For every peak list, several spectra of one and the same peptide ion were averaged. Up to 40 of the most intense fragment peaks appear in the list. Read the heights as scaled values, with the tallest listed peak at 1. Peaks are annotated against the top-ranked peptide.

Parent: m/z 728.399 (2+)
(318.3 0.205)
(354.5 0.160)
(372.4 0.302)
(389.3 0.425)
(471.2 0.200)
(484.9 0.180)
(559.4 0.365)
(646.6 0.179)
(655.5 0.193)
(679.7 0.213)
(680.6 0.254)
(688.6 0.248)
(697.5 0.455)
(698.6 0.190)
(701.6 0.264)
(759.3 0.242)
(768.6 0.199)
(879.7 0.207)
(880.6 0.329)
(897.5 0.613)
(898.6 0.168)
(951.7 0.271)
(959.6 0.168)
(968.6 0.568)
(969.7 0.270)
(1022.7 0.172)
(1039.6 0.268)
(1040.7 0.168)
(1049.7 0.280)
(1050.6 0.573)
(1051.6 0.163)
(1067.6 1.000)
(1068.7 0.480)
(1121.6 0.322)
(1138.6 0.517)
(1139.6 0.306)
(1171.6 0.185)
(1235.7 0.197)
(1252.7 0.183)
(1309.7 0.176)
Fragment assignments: 318.3 (y3 +NGK), 389.3 (y4 +A), 559.4 (y6 +AV), 688.6 (y7 +E), 759.3 (y8 +A), 959.6 (y10 +AE), 1171.6 (y12 +LV), 697.5 (b6), 768.6 (b7 +A), 897.5 (b8 +E), 968.6 (b9 +A), 484.9 (b9++), 1067.6 (b10 +V), 1138.6 (b11 +A), 1252.7 (b12 +N), 1309.7 (b13 +G), 680.6 (b6-NH3), 951.7 (b9-NH3), 1049.7 (b10-H2O), 1050.6 (b10-NH3), 1235.7 (b12-NH3), 471.2 (y5-NH3 or y10-H2O++), 655.5 (b13++ or y13-H2O++), 698.6 (b6 isotope), 898.6 (b8 isotope), 969.7 (b9 isotope), 1051.6 (b10-NH3 isotope), 1068.7 (b10 isotope), 1139.6 (b11 isotope)
Best match: QRLVAEAEAVANGK
Est. probability: 99%
Other possibilities: none close
Bonds covered: 10 of 13; Protein: Large ribosomal subunit protein eL8 (rpl8, O13672)

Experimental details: Sample species: Schizosaccharomyces pombe. How were the ions fragmented? By CID. Low-resolution MS/MS; allow 0.5 m/z on fragment masses.